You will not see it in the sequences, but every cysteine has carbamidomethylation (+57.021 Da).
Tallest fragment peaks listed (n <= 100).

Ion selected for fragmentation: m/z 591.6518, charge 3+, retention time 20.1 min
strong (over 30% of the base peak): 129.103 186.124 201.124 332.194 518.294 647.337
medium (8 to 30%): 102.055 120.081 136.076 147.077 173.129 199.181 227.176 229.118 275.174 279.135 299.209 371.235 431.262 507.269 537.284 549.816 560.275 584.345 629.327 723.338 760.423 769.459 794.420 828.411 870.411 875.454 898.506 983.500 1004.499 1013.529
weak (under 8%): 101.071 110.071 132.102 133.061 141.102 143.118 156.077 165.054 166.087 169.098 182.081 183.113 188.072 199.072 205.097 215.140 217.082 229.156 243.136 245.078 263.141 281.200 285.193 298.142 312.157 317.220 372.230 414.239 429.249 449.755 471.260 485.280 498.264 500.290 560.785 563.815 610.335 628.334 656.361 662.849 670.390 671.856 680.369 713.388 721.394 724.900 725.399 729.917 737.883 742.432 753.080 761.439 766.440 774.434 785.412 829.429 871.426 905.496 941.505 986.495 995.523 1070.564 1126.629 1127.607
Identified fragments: 147.077 y2 | 275.174 y3 | 332.194 y4 | 431.262 y5 | 518.294 y6 | 647.337 y7 | 760.423 y8 | 875.454 y9 | 1004.499 y10 | 737.883 y15(2+) | 794.420 y16(2+) | 186.124 b2 | 299.209 b3 | 670.390 b7 | 769.459 b8 | 898.506 b9 | 449.755 b9(2+) | 1013.529 b10 | 507.269 b10(2+) | 1126.629 b11 | 563.815 b11(2+) | 628.334 b12(2+) | 671.856 b13(2+) | 721.394 b14(2+) | 414.239 y5-NH3 | 500.290 y6-H2O | 629.327 y7-H2O | 986.495 y10-H2O | 785.412 y16-H2O(2+) | 169.098 b2-NH3 | 281.200 b3-H2O | 141.102 b3-H2O(2+) | 995.523 b10-H2O | 498.264 b10-H2O(2+) | 662.849 b13-H2O(2+) | 199.072 int ES-H2O | 201.124 int VE-CO | 215.140 int LE-CO | 217.082 int ES | 229.118 int VE | 243.136 int LE | 245.078 int ED | 285.193 int VGK | 102.055 Imm-E
Top candidate: GKLGKDAVEDLESVGKGA, confident
Modified residues: none | Elemental formula: C75H129N21O28 | Bonds covered: 12 of 17 | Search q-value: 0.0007 | Protein match: Dermcidin (DCD, P81605) | Protein positions: 81-98 | Observed mass: 1771.934 Da | Order taken from the database: G1-K2, G4-A7, G17-A18

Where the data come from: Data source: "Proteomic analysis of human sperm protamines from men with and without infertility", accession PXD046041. Source organism: Homo sapiens. Recorded for this sample: material: sperm; extract: acid-extracted protamines, gel bands of protamine 1 and 2. Protein cleavage by chymotrypsin. Instrument used: Orbitrap Fusion Lumos.